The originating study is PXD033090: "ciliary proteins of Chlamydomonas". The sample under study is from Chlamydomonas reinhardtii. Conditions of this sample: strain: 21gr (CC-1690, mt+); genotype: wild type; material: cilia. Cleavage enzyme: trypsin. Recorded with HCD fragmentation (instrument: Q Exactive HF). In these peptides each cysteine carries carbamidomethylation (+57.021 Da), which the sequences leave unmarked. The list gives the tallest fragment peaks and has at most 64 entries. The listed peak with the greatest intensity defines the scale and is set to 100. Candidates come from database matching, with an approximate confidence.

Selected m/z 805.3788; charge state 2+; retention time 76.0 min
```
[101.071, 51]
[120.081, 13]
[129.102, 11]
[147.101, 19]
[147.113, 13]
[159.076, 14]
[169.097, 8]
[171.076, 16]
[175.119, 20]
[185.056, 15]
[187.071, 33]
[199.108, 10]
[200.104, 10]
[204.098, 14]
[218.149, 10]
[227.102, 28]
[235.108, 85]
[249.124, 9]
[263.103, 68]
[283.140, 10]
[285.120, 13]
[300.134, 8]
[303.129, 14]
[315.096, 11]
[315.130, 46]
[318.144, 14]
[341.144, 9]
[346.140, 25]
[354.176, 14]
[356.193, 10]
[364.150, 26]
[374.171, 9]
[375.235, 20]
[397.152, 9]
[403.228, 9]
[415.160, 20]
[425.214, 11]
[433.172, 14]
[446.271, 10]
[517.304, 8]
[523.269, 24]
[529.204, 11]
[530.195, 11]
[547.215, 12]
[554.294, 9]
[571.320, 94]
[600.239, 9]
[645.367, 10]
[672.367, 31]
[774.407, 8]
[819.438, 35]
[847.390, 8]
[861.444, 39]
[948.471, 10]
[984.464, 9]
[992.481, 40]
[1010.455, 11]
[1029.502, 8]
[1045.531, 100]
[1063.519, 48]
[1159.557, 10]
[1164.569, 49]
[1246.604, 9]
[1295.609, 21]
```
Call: DFTSNPEFTPANAAK
Match probability: 99%
Formula: C71H104N18O25 | Calculated monoisotopic mass: 1608.7420 Da | Error: +0.6 ppm | Matched intensity: 53% | Protein match: AAA+ ATPase domain-containing protein (CHLRE_02g107050v5, A0A2K3E2P7) | Residues: 2900-2914 | Precursor neutral mass: 1608.743 Da | Residues whose order the peaks leave open: D1-F2, S4-N5, P10-A11, N12-A13
Fragment assignments:
1045.53  y10
571.32  y6
235.11  a2
263.10  b2
819.44  y8
672.37  y7
227.10  internal PE
364.15  b3
346.14  b3-H2O
523.27  y10++
433.17  b4-H2O
303.13  internal TSN
354.18  internal PANA
285.12  internal TSN-H2O
120.08  immonium F
147.11  y1
547.22  b5-H2O
129.10  y1-H2O
425.21  internal PANAA
948.47  y9
218.15  y2
199.11  internal TP
283.14  internal PAN
341.14  internal NPE
374.17  internal PEF
554.29  y6-NH3
249.12  internal FT
403.23  y4
1246.60  y12
169.10  internal PA
Another precursor seems to contribute: DAQMTAMSEQAASLR (2+), giving y1 175.12, b2 187.07, b3 315.13, y3 375.24, y4 446.27, y6 645.37, y7 774.41, y8 861.44, y9 992.48, y10 1063.52, y11 1164.57, y12 1295.61